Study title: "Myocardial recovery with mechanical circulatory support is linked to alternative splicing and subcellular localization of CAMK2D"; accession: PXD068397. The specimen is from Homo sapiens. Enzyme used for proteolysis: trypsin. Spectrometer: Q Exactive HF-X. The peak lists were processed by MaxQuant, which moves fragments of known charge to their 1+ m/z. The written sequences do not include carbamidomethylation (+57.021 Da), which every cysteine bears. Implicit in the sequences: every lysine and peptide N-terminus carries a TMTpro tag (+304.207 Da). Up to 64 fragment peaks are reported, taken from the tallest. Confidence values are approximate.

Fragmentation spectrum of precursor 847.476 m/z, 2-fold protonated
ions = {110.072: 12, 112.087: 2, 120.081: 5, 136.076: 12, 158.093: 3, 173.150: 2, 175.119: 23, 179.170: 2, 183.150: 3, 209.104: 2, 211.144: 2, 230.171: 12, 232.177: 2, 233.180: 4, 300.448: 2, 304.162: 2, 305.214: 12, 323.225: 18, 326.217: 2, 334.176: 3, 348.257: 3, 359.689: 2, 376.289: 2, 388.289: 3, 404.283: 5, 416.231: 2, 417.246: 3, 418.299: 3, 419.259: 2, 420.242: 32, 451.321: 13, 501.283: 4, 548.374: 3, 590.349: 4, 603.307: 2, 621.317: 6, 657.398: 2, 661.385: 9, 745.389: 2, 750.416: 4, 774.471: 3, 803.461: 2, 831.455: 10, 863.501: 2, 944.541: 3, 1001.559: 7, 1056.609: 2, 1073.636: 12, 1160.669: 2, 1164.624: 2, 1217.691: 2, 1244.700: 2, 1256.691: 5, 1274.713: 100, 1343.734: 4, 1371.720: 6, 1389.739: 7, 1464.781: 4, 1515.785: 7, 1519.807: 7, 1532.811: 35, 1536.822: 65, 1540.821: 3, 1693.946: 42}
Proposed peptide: DGGSPILGYIIER
Probability: 0.50
Other candidates: DGGSPIIGYLIER (prob. 0.50)
Observed mass: 1692.937 Da
Fragment annotation for the leading candidate: 112.087: imm(R-NH3) | 136.076: imm(Y) | 158.093: y1-NH3 | 175.119: y1 | 183.150: PI-CO internal | 211.144: PI internal | 304.162: y2 | 305.214: whole tag | 334.176: LGY internal | 417.246: y3 | 420.242: b1 | 603.307: b4-H2O | 621.317: b4 | 657.398: PILGYI internal | 750.416: y6 | 803.461: a6 | 831.455: b6 | 863.501: y7 | 944.541: b7 | 1001.559: b8 | 1056.609: y9-NH3 | 1073.636: y9 | 1160.669: y10 | 1164.624: b9 | 1217.691: y11 | 1256.691: y12-H2O | 1274.713: y12 | 1693.946: precursor